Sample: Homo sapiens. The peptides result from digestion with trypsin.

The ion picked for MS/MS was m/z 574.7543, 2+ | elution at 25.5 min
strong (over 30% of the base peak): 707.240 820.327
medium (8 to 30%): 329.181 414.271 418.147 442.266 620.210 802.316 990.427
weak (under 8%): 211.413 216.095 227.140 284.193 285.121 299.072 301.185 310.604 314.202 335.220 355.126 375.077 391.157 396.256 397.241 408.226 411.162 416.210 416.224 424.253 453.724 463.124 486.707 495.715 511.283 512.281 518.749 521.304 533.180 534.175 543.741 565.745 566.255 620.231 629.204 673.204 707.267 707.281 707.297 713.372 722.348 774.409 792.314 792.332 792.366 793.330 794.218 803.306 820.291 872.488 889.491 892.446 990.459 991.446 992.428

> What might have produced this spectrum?
GTGLLSSDY[Phospho]R (99%)

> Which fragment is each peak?
418.15 (y2+) | 533.18 (y3+) | 620.21 (y4+) | 707.24 (y5+) | 820.33 (y6+) | 990.43 (y8+) | 495.72 (y8++) | 216.10 (b3+) | 329.18 (b4+) | 442.27 (b5+) | 802.32 (y6-H2O+) | 803.31 (y6-NH3+) | 486.71 (y8-H2O++) | 424.25 (b5-H2O+) | 511.28 (b6-H2O+) | 301.19 (a4+) | 414.27 (a5+) | 565.75 (p-H2O++)

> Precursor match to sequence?
Compared with the calculated m/z (574.7528), the error amounts to +2.6 ppm.